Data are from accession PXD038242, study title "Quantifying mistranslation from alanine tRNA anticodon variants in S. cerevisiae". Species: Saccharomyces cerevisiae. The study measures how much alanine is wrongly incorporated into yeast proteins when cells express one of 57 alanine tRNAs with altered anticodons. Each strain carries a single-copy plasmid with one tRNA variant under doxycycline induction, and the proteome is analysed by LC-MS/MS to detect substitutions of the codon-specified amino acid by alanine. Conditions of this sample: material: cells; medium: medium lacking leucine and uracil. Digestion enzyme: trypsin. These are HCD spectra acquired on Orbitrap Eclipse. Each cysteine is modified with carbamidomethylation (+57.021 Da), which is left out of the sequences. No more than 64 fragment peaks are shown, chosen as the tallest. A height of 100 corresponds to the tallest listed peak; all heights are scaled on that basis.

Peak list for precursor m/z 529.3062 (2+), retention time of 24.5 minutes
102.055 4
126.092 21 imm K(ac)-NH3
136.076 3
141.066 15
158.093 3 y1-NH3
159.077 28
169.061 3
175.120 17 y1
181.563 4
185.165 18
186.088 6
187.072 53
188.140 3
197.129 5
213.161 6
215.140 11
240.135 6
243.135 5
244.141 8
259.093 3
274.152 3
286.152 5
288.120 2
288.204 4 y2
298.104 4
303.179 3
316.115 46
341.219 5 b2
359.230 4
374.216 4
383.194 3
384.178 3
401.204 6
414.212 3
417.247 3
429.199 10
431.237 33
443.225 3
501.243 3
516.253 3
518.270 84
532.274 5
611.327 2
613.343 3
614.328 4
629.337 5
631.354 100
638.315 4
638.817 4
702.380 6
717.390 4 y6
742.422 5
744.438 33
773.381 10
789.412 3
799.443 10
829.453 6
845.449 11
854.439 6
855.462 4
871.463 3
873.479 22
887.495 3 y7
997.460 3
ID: K(+42.01)K(+42.01)QSDVLR
Match probability: 40%
Observed mass: 1056.598 Da